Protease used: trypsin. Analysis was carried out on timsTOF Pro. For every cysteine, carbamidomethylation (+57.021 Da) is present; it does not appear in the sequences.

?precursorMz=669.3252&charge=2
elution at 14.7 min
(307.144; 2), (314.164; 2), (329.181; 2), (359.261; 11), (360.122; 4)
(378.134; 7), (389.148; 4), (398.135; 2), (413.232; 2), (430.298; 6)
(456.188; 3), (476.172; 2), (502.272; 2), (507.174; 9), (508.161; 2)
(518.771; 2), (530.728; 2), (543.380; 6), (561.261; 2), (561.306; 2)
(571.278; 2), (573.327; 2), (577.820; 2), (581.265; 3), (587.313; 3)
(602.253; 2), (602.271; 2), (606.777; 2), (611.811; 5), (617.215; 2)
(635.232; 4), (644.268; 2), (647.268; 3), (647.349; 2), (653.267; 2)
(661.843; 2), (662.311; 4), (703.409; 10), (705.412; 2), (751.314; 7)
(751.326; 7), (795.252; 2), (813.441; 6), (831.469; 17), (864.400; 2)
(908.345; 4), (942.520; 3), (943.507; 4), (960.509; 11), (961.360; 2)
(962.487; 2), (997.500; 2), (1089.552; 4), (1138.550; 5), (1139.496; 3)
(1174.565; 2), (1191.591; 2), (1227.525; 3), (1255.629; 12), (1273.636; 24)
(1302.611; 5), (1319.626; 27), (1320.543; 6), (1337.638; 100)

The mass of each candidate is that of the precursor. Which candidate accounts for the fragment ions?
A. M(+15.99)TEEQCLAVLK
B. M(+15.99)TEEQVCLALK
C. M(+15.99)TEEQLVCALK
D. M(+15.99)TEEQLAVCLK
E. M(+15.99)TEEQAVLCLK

Option A. Matching b and y ions: 12 for A, 7 for B, 7 for C, 7 for D and 7 for E.

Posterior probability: 0.99
Fragment assignments:
y3: 359.26
y4: 430.30
y5: 543.38
y6: 703.41
y7: 831.47
y8: 960.51
y9: 1089.55
b3: 378.13
b4: 507.17
b5: 635.23
b6: 795.25
b7: 908.35
b3-H2O: 360.12
b5-H2O: 617.22
b8-H2O: 961.36
p: 1337.64